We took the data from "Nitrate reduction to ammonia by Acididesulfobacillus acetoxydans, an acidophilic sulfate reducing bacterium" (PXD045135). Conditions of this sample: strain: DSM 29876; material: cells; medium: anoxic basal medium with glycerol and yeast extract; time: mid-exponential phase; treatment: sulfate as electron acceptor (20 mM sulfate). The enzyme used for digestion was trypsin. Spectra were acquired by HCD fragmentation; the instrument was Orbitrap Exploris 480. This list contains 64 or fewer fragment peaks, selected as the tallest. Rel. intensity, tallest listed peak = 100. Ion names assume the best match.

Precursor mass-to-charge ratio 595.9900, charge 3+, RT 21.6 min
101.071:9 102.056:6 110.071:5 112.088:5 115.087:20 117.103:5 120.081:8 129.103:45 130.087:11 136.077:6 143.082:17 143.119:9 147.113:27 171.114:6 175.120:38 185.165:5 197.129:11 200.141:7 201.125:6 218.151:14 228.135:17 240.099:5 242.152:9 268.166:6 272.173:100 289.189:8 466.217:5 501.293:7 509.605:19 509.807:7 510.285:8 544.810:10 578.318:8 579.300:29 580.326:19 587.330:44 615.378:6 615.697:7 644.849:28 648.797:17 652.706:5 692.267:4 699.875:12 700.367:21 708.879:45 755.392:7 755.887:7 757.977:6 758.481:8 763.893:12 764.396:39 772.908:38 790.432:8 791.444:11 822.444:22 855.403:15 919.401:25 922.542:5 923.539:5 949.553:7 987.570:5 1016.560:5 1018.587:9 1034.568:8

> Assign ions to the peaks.
- 129.103: y_1-H2O
- 708.879: y_13++
- 764.396: y_14-NH3++
- 772.908: y_14++
- 644.849: y_12++
- 147.113: y_1
- 822.444: y_15++
- 700.367: y_13-NH3++
- 115.087: a_2
- 580.326: y_11++
- 143.082: b_2
- 218.151: y_2
- 699.875: y_13-H2O++
- 130.087: y_1-NH3
- 544.810: y_10++
- 242.152: b_3
- 101.071: imm(Q)
- 289.189: y_3
- 501.293: y_9++
- 200.141: y_2-H2O
- 201.125: y_2-NH3
- 102.056: imm(E)
- 112.088: imm(R-NH3)

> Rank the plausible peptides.
1. AAVQQEASSLRNELAAK - 99%

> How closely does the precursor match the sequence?
The calculated m/z equals 595.9866; accordingly, the error equals +5.6 ppm.

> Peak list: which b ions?
b2 and b3.